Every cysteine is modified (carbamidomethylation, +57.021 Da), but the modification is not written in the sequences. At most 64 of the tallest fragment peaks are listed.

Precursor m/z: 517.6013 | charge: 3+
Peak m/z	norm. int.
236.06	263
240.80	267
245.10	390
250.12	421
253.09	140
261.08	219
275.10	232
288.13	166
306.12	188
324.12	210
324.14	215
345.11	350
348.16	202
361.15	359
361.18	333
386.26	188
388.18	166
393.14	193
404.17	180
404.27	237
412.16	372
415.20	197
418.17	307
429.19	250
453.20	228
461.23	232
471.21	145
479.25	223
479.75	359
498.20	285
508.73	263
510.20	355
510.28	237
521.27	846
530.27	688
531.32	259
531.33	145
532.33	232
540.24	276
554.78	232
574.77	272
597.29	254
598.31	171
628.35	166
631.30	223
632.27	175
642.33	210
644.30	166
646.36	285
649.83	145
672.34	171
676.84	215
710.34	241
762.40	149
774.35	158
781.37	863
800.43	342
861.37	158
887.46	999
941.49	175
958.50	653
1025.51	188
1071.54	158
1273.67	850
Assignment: NYTITASGPDGAAGKK (0.90)
Calculated monoisotopic mass: 1549.7736 Da | Precursor mass error: +5.4 ppm | Share of listed intensity explained: 34% | Backbone bonds with an ion: 7 of 15 | Protein: Choloylglycine hydrolase family protein (BruAb1_1463, Q57C43) | Neutral mass: 1549.782 Da
Assigned peaks:
887.46  y10+
1273.67  y14+
521.27  y12-H2O++
530.27  y12++
958.50  y11+
250.12  a2+
361.15  b3-H2O+
479.75  y11++
800.43  y9+
646.36  y7+
479.25  int(YTIT)
628.35  y7-H2O+
531.33  y6+

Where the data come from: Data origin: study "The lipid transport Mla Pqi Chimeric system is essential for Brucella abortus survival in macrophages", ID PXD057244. The sample originates from Brucella abortus. The study characterises Mpc, a lipid transport complex with homology to the Mla and Pqi systems, in Brucella abortus, looking at its roles in envelope stress tolerance, macrophage survival and outer membrane vesicle lipid composition. This proteomics dataset is a Strep-tag pull-down of MpcA from a strain carrying chromosomal MpcA-StrepTag, used to identify its interaction partners. Sample details: material: cell lysate; extract: Strep-tag affinity pull-down of MpcA (MagStrep XT beads). Proteins were subjected to digestion with trypsin. Tandem mass spectra were obtained on timsTOF Pro.